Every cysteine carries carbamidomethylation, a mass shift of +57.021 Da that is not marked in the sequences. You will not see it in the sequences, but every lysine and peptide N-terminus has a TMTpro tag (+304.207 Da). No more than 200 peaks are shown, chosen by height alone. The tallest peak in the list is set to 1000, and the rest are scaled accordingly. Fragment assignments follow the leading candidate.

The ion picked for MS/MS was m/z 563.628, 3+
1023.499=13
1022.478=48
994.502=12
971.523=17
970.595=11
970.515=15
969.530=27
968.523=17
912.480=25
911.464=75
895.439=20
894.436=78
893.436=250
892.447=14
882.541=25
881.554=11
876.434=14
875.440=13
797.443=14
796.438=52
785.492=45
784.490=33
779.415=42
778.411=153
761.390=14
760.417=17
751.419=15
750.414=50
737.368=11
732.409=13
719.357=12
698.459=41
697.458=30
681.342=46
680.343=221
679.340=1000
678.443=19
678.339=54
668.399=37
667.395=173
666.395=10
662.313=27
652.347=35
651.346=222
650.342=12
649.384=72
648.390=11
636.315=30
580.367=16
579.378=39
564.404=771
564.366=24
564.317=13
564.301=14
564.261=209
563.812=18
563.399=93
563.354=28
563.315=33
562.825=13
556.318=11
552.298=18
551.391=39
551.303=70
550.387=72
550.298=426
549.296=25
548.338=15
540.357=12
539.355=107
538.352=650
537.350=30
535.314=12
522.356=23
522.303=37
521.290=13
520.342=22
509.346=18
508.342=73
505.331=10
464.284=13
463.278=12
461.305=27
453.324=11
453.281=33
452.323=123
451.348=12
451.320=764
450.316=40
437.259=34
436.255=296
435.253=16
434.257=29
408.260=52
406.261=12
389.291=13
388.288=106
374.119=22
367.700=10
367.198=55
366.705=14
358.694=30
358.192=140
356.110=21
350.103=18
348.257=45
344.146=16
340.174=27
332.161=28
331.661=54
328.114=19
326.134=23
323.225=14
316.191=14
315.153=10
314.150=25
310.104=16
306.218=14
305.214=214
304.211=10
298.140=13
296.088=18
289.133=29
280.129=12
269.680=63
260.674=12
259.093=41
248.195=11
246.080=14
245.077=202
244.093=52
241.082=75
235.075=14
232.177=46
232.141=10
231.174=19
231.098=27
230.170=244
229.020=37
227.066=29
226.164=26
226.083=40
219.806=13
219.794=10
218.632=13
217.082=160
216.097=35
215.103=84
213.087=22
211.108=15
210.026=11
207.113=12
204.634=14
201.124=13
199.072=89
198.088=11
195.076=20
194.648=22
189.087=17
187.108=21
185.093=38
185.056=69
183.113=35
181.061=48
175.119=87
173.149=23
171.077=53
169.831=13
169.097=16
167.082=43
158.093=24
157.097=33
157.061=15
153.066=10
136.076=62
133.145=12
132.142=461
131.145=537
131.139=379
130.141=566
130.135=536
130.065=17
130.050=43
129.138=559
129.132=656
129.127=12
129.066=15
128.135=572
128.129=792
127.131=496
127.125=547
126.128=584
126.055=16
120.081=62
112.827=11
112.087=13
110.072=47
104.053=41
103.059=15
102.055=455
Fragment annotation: imm(E) (102.06), imm(E) iso1 (103.06), imm(M) (104.05), reporter ion (126.13), reporter ion (127.13), reporter ion (127.13), reporter ion (128.13), reporter ion (128.14), reporter ion (129.13), reporter ion (129.13), reporter ion (129.14), reporter ion (130.14), reporter ion (130.14), reporter ion (131.14), reporter ion (131.15), reporter ion (132.14), reporter ion (133.15), int. VD-CO (187.11), int. ES-CO (189.09), int. ES-H2O (199.07), int. VD (215.10), int. NE-CO (216.10), int. ES (217.08), int. NE-H2O (226.08), y1++ (226.16), int. DE-H2O (227.07), int. EE-CO (231.10), int. EE-H2O (241.08), int. NE (244.09), int. DE (245.08), int. DE iso1 (246.08), int. EE (259.09), y2-H2O++ (260.67), y2++ (269.68), cleaved tag (305.21), cleaved tag iso1 (306.22), int. EVD-H2O (326.13), int. EVD (344.15), int. DEE-H2O (356.11), int. DEE (374.12), a1 (408.26), b1 (436.26), b1 iso1 (437.26), y1 (451.32), y1 iso1 (452.32), y1 iso2 (453.32), y2-H2O (520.34), a2 (522.30), y2 (538.35), y2 iso1 (539.36), y2 iso2 (540.36), b2 (550.30), b2 iso1 (551.30), y3-H2O (649.38), a3 (651.35), a3 iso1 (652.35), b3-NH3 (662.31), y3 (667.40), y3 iso1 (668.40), b3 (679.34), b3 iso1 (680.34), b3 iso2 (681.34), a4 (750.41), a4 iso1 (751.42), b4-NH3 (761.39), b4 (778.41), b4 iso1 (779.42), y4 (796.44), y4 iso1 (797.44), b5 (893.44), b5 iso1 (894.44), b5 iso2 (895.44), y5 (911.46), b6 (1022.48)
Best hit: MNEVDEESK
Estimated probability: 99%
Close rivals: none
PTMs: only the fixed ones; Elemental formula: C58[13C]14H119N13[15N]4O26S; Monoisotopic mass: 1687.8584 Da; Share of listed intensity explained: 76%; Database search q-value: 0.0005; Precursor neutral mass: 1687.862 Da; Order not fixed by the main ion series: none

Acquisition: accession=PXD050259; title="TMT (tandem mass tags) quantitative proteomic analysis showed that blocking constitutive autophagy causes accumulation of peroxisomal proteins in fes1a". Taxon: Arabidopsis thaliana. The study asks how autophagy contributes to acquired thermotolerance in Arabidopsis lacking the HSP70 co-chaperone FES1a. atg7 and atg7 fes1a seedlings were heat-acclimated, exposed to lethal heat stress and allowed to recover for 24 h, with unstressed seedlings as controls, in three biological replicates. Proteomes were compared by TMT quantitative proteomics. The proteins were cleaved with trypsin. The instrument in this experiment was Q Exactive HF; ions were fragmented by HCD.